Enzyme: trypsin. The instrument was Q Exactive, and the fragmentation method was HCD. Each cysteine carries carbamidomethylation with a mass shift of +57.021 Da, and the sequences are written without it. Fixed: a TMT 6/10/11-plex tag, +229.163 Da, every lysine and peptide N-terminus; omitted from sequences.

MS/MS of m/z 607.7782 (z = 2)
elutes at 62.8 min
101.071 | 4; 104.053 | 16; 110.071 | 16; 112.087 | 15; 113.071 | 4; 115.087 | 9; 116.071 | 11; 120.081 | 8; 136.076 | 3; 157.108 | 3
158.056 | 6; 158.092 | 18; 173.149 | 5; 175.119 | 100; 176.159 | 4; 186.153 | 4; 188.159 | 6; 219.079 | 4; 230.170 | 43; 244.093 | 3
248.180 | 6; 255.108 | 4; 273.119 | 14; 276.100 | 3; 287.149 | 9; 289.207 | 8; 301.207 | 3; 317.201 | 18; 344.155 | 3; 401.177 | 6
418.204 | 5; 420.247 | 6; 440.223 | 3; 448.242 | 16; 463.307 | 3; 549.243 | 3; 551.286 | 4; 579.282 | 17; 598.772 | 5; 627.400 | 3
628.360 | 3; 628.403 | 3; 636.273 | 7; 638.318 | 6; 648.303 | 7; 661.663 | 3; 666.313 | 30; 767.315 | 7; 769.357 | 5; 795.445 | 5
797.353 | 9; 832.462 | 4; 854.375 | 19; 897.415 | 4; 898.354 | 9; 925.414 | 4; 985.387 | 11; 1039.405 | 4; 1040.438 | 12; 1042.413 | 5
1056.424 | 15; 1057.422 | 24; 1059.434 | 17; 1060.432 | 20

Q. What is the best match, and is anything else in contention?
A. SMMSMGADR
Confidence in the match: 99%

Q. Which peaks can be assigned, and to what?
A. imm(M) = 104.053, imm(R-NH3) = 112.087, y1-H2O = 157.108, y1-NH3 = 158.092, y1 = 175.119, internal-MS = 219.079, tag ion = 230.170, internal-GAD = 244.093, y2-NH3 = 273.119, internal-SMG = 276.100, a1 = 289.207, b1 = 317.201, y3-NH3 = 344.155, y4-NH3 = 401.177, y4 = 418.204, a2 = 420.247, b2 = 448.242, y5 = 549.243, a3 = 551.286, b3 = 579.282, precursor-H2O(2+) = 598.772, y6 = 636.273, a4 = 638.318, b4-H2O = 648.303, b4 = 666.313, y7 = 767.315, a5 = 769.357, b5 = 797.353, b6 = 854.375, a7 = 897.415, y8 = 898.354, b7 = 925.414, b8 = 1040.438

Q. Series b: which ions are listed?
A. b1, b2, b3, b4, b5, b6, b7 and b8.

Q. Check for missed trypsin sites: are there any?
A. There are none.

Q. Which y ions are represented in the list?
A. y1, y4, y5, y6, y7 and y8.

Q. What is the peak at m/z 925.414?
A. The m/z 925.414 peak is b7, meaning the first 7 residues (SMMSMGA), charge 1+.